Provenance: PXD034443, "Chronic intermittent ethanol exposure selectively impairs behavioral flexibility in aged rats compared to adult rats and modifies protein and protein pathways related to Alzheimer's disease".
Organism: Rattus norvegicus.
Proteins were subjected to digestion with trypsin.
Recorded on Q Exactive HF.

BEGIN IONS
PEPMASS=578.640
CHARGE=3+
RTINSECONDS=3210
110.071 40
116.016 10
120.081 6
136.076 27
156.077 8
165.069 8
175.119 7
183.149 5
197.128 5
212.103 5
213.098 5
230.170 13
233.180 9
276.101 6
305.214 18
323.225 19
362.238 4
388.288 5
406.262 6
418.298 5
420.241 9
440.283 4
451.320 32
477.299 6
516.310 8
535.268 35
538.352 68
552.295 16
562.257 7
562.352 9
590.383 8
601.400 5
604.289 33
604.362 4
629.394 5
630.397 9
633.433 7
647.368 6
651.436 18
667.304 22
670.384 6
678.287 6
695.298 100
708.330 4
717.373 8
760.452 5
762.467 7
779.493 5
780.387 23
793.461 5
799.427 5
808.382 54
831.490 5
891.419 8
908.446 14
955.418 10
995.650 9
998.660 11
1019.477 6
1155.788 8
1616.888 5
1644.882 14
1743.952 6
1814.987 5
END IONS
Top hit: [+304.2071]-DDC[+57.0215]LM[+15.9949]QLSK[+304.2071] - 0.99
Molecular formula: C60[13C]14H126N14[15N]4O24S2 | Calculated monoisotopic mass: 1732.8985 Da | Share of listed intensity explained: 49% | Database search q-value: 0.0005 | Protein: Lambda-crystallin homolog (Cryl1, Q811X6) | Residues: 303-311 | Order not shown by the fragments: none
Marked peaks:
451.320 → y1
538.352 → y2
651.436 → y3
779.493 → y4
420.241 → b1
535.268 → b2
695.298 → b3
808.382 → b4
955.418 → b5
762.467 → y4-NH3
891.419 → b5-CH4SO
1019.477 → b6-CH4SO
667.304 → a3
780.387 → a4
276.101 → int. M[+15.9949]Q
305.214 → intact tag